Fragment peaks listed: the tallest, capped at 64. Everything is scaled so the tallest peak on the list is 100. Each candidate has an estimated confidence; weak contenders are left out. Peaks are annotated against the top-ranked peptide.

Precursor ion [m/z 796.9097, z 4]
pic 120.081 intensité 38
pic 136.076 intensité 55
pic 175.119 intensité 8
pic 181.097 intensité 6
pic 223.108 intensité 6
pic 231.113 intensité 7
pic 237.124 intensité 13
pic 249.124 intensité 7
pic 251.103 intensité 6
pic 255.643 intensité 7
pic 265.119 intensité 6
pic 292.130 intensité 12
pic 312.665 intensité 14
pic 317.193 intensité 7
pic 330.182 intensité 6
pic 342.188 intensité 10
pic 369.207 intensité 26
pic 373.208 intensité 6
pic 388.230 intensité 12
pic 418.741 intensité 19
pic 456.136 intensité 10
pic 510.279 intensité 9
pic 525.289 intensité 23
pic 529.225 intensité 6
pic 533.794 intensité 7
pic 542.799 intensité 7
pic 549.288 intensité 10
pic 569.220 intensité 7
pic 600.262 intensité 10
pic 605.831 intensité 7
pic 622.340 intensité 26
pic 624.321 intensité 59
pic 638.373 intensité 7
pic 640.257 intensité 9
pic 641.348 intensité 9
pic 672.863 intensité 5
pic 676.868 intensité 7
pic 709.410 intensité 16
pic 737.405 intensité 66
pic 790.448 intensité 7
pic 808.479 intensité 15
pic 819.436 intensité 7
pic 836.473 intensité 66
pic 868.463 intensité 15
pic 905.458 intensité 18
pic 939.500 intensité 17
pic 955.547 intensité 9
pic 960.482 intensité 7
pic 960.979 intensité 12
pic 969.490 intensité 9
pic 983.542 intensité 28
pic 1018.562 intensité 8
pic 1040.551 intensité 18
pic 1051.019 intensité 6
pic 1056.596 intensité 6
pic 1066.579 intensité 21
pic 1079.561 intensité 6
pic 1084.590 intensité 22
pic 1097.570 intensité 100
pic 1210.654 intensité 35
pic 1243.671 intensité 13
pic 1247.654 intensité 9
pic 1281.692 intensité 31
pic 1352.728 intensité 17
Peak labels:
y1 175.119
y3 317.193
y4 388.230
y5 525.289
y6 638.373
y8 868.463
y9 939.500
y10 1040.551
y11 1097.570
y11 2+ 549.288
y12 1210.654
y12 2+ 605.831
y13 1281.692
y13 2+ 641.348
y14 1352.728
y14 2+ 676.868
y17 2+ 819.436
y19 2+ 905.458
y20 2+ 969.490
y21 2+ 1051.019
b3 342.188
b5 510.279
b5 2+ 255.643
b6 624.321
b6 2+ 312.665
b7 737.405
b7 2+ 369.207
b8 836.473
b8 2+ 418.741
b9 983.542
b10 1084.590
b10 2+ 542.799
b11 1247.654
y11-H2O 1079.561
y20-H2O 2+ 960.482
y20-NH3 2+ 960.979
b10-H2O 1066.579
b10-H2O 2+ 533.794
a7 709.410
a8 808.479
a9 955.547
a10 1056.596
FT-H2O internal 231.113
TY-CO internal 237.124
FT internal 249.124
TY internal 265.119
YQ internal 292.130
imm(F) 120.081
imm(Y) 136.076
Match: RANPANIVFTYQGDGDLAAIGTAETIHAAAR, probability 99%
Mods: none
Elemental formula: C138H218N42O45
Intensity explained: 88%
Backbone bonds with an ion: 22 of 30
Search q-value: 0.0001
From protein: 2-oxoglutarate oxidoreductase (GQ588_09200, A0A857DIN1)
Position in protein: 81-111
Neutral mass: 3183.610 Da

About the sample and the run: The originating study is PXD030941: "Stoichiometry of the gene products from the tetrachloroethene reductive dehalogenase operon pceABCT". Sample species: Dehalobacter restrictus. Digestion: trypsin. Fragmentation: HCD; instrument: Orbitrap Exploris 480.